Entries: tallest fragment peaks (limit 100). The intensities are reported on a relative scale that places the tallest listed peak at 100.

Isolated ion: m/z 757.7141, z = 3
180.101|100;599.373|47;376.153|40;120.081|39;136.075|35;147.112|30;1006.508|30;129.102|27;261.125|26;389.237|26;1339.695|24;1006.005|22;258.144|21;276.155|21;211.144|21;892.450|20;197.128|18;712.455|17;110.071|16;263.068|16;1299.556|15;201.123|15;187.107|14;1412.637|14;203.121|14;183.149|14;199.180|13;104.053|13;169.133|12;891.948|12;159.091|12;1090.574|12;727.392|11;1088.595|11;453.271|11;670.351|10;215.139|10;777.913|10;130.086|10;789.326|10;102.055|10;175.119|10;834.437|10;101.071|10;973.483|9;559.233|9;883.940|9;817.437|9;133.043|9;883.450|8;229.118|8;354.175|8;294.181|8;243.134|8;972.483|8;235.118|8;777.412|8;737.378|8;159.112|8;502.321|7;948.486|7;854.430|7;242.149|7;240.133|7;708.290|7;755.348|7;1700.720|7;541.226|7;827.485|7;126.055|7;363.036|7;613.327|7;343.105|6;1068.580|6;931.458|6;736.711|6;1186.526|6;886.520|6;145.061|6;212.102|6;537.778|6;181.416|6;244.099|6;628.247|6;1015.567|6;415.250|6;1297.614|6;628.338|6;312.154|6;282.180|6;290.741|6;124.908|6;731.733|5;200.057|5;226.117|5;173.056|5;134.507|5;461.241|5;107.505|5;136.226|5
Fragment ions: {"y1+": 147.112, "y2+": 276.155, "y3+": 389.237, "y4+": 502.321, "y5+": 599.373, "y6+": 712.455, "y7+": 827.485, "y9+": 1088.595, "y10++": 613.327, "y12+": 1339.695, "y12++": 670.351, "y14++": 777.412, "y15++": 834.437, "y16++": 891.948, "y17++": 948.486, "y18++": 1006.005, "b2+": 261.125, "b3+": 376.153, "y1-H2O+": 129.102, "y1-NH3+": 130.086, "y2-H2O+": 258.144, "b2-CH4SO+": 197.128, "b3-CH4SO+": 312.154, "b7-CH4SO+": 755.348, "internal-PLLE": 453.271, "immonium E": 102.055, "immonium M": 104.053, "immonium H": 110.071, "immonium F": 120.081, "y14++ isotope": 777.913, "y16++ isotope": 892.450, "y18++ isotope": 1006.508}
Shortlist: {"IM(ox)DLDNTIGGHNFDIPLLEK": "very strong"}
Molecular formula: C100H159N25O33S
Theoretical neutral mass: 2270.1253 Da
Error: -2.1 ppm
Share of listed intensity explained: 45%
Backbone bonds with an ion: 15 of 19
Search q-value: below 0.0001
Measured neutral mass: 2270.120 Da

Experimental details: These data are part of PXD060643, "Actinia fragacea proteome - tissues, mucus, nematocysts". Sample from Actinia fragacea. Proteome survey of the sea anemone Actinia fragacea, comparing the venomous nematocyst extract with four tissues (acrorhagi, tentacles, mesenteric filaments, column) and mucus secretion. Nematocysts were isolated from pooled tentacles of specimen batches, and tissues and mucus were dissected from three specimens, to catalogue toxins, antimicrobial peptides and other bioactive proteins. Recorded for this sample: material: nematocysts; extract: SDT buffer protein extract, trypsin digest. The sample was digested using trypsin. MS instrument: Q Exactive HF.